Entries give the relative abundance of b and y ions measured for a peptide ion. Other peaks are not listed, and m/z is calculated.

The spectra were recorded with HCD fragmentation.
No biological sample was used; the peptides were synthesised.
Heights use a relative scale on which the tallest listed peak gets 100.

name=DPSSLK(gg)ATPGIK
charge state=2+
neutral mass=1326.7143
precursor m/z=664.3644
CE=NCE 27
147.113 (7.0%) <y1>, 213.087 (8.0%) <b2>, 260.197 (2.0%) <y2>, 300.119 (10.0%) <b3>, 317.218 (2.0%) <y3>, 387.151 (6.0%) <b4>
414.271 (41.0%) <y4>, 414.751 (2.0%) <y7^2+>, 471.293 (6.0%) <y8^2+>, 500.235 (6.0%) <b5>, 514.809 (8.0%) <y9^2+>, 515.319 (18.0%) <y5>
558.325 (15.0%) <y10^2+>, 586.356 (27.0%) <y6>, 591.312 (1.0%) <b11^2+>, 606.851 (100.0%) <y11^2+>, 742.373 (11.0%) <b6>, 813.410 (6.0%) <b7>
828.494 (29.0%) <y7>, 914.458 (12.0%) <b8>, 941.578 (14.0%) <y8>, 1028.610 (20.0%) <y9>, 1068.532 (1.0%) <b10>, 1115.642 (13.0%) <y10>
1181.616 (4.0%) <b11>
//

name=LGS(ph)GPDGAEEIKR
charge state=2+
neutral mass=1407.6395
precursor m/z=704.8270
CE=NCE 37
171.113 (10.0%) <b2>, 175.119 (46.0%) <y1>, 303.214 (13.0%) <y2>, 338.111 (5.0%) <b3>, 401.725 (10.0%) <y7^2+>, 416.298 (18.0%) <y3>
459.238 (2.0%) <y8^2+>, 507.764 (34.0%) <y9^2+>, 536.275 (18.0%) <y10^2+>, 545.341 (22.0%) <y4>, 674.383 (35.0%) <y5>, 745.420 (25.0%) <y6>
802.442 (100.0%) <y7>, 917.469 (55.0%) <y8>, 1014.521 (52.0%) <y9>, 1071.543 (22.0%) <y10>
//

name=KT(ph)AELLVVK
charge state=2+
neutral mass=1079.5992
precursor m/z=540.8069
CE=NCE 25
147.113 (90.3%) <y1>, 246.181 (100.0%) <y2>, 310.116 (36.6%) <b2>, 345.250 (29.3%) <y3>, 368.686 (2.4%) <b6^2+>, 381.153 (4.9%) <b3>
418.220 (9.8%) <b7^2+>, 458.334 (12.2%) <y4>, 467.754 (2.4%) <b8^2+>, 510.196 (9.8%) <b4>, 571.418 (26.8%) <y5>, 623.280 (9.8%) <b5>
700.460 (17.1%) <y6>, 736.364 (31.7%) <b6>, 771.497 (85.4%) <y7>, 835.432 (65.9%) <b7>, 934.501 (46.3%) <b8>, 952.511 (41.5%) <y8>
//

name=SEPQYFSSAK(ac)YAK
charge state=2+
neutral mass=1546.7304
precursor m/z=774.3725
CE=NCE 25
217.082 (2.0%) <b2>, 381.213 (1.0%) <y3>, 442.193 (1.0%) <b4>, 605.257 (2.0%) <b5>, 666.335 (100.0%) <y11^2+>, 709.388 (2.0%) <y6>
796.420 (5.0%) <y7>, 943.488 (7.0%) <y8>, 1106.552 (9.0%) <y9>, 1234.610 (1.0%) <y10>, 1331.663 (3.0%) <y11>
//

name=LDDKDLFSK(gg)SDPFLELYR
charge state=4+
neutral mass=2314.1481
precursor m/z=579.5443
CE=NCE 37
175.119 (23.0%) <y1>, 229.118 (17.0%) <b2>, 338.182 (22.0%) <y2>, 344.145 (6.0%) <b3>, 451.266 (44.0%) <y3>, 469.261 (3.0%) <y7^2+>
472.240 (4.0%) <b4>, 580.309 (100.0%) <y4>, 587.267 (18.0%) <b5>, 689.828 (2.0%) <b11^2+>, 693.393 (69.0%) <y5>, 700.351 (17.0%) <b6>
811.888 (4.0%) <b13^2+>, 840.461 (12.0%) <y6>, 847.420 (11.0%) <b7>, 934.452 (5.0%) <b8>, 937.514 (18.0%) <y7>, 1139.573 (4.0%) <y9>
1378.649 (2.0%) <b11>
//

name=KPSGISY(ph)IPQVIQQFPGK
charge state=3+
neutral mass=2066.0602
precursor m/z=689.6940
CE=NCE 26
147.113 (7.0%) <y1>, 204.134 (3.0%) <y2>, 226.155 (1.0%) <b2>, 242.150 (2.0%) <b5^2+>, 301.187 (31.0%) <y3>, 407.181 (6.0%) <b7^2+>
409.232 (8.0%) <y7^2+>, 448.255 (12.0%) <y4>, 458.766 (5.0%) <y8^2+>, 463.723 (3.0%) <b8^2+>, 483.293 (3.0%) <b5>, 512.249 (6.0%) <b9^2+>
571.322 (58.0%) <y10^2+>, 576.278 (29.0%) <b10^2+>, 625.813 (26.0%) <b11^2+>, 682.355 (2.0%) <b12^2+>, 704.373 (25.0%) <y6>, 810.413 (9.0%) <b14^2+>
813.354 (21.0%) <b7>, 817.457 (55.0%) <y7>, 883.948 (9.0%) <b15^2+>, 916.525 (38.0%) <y8>, 926.438 (100.0%) <b8>, 969.990 (5.0%) <y17^2+>
1044.584 (5.0%) <y9>, 1141.636 (10.0%) <y10>, 1151.550 (18.0%) <b10>, 1250.618 (8.0%) <b11>, 1363.702 (2.0%) <b12>
//